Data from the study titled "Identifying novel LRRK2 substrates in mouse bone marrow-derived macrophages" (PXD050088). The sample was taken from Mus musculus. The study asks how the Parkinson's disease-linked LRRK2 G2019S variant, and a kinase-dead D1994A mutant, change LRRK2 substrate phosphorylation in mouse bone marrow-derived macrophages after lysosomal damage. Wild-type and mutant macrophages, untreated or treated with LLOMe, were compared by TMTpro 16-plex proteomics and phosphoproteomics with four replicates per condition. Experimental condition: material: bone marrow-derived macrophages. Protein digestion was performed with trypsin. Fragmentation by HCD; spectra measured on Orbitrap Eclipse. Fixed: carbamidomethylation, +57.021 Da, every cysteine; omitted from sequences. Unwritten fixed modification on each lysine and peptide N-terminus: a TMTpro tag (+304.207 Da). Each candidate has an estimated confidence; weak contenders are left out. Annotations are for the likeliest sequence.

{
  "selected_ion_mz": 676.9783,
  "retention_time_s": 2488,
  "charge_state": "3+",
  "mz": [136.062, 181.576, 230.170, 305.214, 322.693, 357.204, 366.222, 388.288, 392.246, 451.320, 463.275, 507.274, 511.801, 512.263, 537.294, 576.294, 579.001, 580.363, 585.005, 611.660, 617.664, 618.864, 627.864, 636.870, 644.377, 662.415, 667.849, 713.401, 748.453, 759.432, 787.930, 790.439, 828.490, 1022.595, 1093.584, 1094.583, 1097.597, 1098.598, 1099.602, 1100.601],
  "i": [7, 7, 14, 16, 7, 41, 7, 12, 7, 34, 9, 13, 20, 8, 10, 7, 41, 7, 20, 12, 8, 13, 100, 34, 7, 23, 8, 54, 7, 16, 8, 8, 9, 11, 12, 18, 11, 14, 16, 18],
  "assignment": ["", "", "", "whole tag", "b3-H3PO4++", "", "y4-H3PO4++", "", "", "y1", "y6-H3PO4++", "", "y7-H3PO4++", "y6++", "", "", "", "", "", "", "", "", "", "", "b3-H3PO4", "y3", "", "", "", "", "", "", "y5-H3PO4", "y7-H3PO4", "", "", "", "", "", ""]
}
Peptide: RNS[Phospho]S[Phospho]PPPS[Phospho]PNK - high
Modifications: phosphorylation on S3, phosphorylation on S4 and phosphorylation on S8; Chemical formula: C65[13C]14H134N19[15N]4O32P3; Calculated mass: 2027.9129 Da; Explained intensity: 22%; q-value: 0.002; Observed mass: 2027.913 Da; Order not fixed by the main ion series: R1-P5, P6-S8, P9-N10